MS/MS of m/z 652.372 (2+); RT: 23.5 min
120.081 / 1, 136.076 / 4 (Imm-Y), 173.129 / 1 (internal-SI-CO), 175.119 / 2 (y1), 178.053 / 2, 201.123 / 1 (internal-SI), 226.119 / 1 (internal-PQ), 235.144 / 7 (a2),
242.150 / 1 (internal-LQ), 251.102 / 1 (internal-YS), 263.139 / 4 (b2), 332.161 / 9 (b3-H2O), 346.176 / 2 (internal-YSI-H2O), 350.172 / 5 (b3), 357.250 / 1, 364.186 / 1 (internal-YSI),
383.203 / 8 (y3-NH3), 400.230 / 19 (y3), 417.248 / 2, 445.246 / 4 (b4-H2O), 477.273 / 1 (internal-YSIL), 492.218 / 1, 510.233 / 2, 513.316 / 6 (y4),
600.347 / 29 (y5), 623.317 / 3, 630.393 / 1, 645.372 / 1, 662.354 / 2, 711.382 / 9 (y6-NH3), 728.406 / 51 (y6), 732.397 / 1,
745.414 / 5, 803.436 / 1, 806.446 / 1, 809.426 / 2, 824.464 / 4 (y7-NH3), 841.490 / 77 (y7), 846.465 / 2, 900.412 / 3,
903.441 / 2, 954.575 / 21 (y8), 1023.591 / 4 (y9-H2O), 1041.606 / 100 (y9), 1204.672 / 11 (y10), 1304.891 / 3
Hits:
* VYSILQSIPQR (firm)
PTMs: none; Chemical formula: C59H98N16O17; Calculated monoisotopic mass: 1302.7296 Da; Explained intensity: 91%; Protein: Exostosin-2 (EXT2, Q93063); Position in protein: 373-383; Taxon: Homo sapiens; Observed mass: 1302.729 Da

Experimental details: The biological material was derived from Homo sapiens. Quality control of a purified recombinant human EXT1-EXT2 heparan sulfate polymerase complex, secreted from FreeStyle 293-F cells, before cryo-EM structure determination. A single proteomic run of the purified protein was made to confirm its composition. Conditions of this sample: strain: FreeStyle 293-F; material: purified recombinant protein complex (EXT1-EXT2); genotype: co-expression of N-terminally truncated EXT1 and EXT2 (His-tagged, secreted); extract: in-gel trypsin digest. Peptides were produced with trypsin as the protease. Instrument of acquisition: Q Exactive.